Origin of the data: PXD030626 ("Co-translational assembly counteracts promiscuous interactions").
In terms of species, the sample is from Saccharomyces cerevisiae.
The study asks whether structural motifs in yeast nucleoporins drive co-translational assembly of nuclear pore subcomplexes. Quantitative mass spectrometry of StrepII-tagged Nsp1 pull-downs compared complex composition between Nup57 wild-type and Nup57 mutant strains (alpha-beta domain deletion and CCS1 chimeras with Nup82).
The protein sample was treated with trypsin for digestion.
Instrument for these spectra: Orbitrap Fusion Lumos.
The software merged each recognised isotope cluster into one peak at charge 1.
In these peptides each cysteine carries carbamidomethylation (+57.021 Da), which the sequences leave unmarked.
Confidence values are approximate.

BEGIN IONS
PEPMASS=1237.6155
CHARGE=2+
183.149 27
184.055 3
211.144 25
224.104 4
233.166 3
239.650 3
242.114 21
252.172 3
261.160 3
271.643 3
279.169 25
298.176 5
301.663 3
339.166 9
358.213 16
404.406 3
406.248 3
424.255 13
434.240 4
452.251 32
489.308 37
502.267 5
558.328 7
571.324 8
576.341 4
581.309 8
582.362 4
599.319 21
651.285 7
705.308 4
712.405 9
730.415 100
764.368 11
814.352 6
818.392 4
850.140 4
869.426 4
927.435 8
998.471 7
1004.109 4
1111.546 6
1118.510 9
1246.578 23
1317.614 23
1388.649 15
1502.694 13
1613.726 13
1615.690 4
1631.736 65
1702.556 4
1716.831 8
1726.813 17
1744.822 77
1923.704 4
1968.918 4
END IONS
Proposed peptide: EEDFIALYHQAANEIPGSPIFI
Probability correct: 0.99
PTMs: none
Intensity explained: 82%
Backbone bonds with an ion: 12 of 21
Source protein: Acetyl-CoA carboxylase (ACC1, Q00955)
Organism: Saccharomyces cerevisiae
Termini: one end was not made by the enzyme
Stretches of unproven order: E1-A6, Y8-H9, P16-G17, P19-I20, F21-I22
Fragment matches:
mz,ion
183.149,int IP-CO
211.144,int IP
224.104,int PGS-H2O
242.114,int PGS
261.160,y2-H2O
279.169,y2
298.176,int SPI
339.166,int PGSP
358.213,int PIF
452.251,int PGSPI
489.308,y4
558.328,y5-H2O
576.341,y5
599.319,int PGSPIF
705.308,b6
712.405,y7-H2O
730.415,y7
818.392,b7
1118.510,b9
1246.578,b10
1317.614,b11
1388.649,b12
1502.694,b13
1613.726,b14-H2O
1631.736,b14
1716.831,a15
1726.813,b15-H2O
1744.822,b15